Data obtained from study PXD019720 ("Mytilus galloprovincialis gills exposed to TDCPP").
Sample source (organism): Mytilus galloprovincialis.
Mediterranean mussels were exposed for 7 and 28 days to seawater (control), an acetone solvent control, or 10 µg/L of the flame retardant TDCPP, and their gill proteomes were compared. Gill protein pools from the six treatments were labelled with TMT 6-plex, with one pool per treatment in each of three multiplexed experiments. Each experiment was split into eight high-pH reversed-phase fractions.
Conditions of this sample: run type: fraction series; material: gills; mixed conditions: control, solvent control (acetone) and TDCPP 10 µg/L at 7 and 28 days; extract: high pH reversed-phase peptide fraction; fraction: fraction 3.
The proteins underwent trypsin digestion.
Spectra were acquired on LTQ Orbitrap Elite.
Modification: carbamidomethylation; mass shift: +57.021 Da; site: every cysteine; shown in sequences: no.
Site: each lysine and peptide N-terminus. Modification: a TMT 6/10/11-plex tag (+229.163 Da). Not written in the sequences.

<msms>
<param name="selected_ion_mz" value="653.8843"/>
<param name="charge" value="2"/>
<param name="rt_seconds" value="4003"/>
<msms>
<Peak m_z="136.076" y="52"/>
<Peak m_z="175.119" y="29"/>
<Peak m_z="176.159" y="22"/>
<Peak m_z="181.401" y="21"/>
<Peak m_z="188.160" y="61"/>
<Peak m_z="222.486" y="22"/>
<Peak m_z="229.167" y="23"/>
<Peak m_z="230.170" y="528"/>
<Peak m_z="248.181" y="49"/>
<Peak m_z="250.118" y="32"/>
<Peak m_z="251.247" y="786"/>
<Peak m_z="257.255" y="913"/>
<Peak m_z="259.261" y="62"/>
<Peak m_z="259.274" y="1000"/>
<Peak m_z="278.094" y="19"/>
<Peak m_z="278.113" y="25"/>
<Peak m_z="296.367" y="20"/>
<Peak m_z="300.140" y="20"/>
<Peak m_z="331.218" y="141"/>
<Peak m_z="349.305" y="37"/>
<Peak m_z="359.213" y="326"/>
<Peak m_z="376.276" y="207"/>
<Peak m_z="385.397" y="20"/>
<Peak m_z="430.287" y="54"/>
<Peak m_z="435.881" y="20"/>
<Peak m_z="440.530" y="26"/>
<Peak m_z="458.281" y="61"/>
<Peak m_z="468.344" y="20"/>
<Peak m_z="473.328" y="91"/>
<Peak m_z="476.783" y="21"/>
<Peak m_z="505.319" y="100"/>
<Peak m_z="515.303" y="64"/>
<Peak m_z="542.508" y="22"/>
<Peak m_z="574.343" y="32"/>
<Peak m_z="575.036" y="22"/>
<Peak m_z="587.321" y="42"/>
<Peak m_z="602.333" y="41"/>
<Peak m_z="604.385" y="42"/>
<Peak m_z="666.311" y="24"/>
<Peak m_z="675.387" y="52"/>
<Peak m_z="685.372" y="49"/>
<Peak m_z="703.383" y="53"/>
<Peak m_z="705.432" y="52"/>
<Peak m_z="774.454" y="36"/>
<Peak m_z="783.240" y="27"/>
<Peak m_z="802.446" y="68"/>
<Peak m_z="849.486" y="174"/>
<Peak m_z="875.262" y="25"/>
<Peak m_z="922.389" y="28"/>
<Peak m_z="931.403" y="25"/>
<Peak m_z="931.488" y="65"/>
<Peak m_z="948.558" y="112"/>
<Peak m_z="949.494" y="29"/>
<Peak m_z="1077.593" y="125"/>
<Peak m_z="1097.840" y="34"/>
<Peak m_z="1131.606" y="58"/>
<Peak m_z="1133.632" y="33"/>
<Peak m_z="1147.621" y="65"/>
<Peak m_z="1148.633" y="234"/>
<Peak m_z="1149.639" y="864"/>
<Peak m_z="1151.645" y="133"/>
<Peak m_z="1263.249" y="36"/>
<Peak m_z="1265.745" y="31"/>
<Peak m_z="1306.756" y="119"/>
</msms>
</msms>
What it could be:
1) EVGSTVEK (0.99)
PTMs: only the fixed ones | Theoretical neutral mass: 1305.7546 Da | Matched intensity: 31% | Backbone bonds with an ion: 7 of 7 | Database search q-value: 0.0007 | From protein: Uncharacterized protein (MGAL_10B091645, A0A8B6GPV5) | Location: 484-491 | Protein's organism: Mytilus galloprovincialis | Observed mass: 1305.754 Da | Residues the ladder does not order: none
Labelled peaks:
230.170	tag ion
359.213	b1
376.276	y1
849.486	y6
331.218	a1
1306.756	prec
948.558	y7
505.319	y2
802.446	b6
931.488	b7
515.303	b3
458.281	b2
430.287	a2
703.383	b5
675.387	a5
705.432	y4
685.372	b5-H2O
604.385	y3
602.333	b4
774.454	y5-H2O
574.343	a4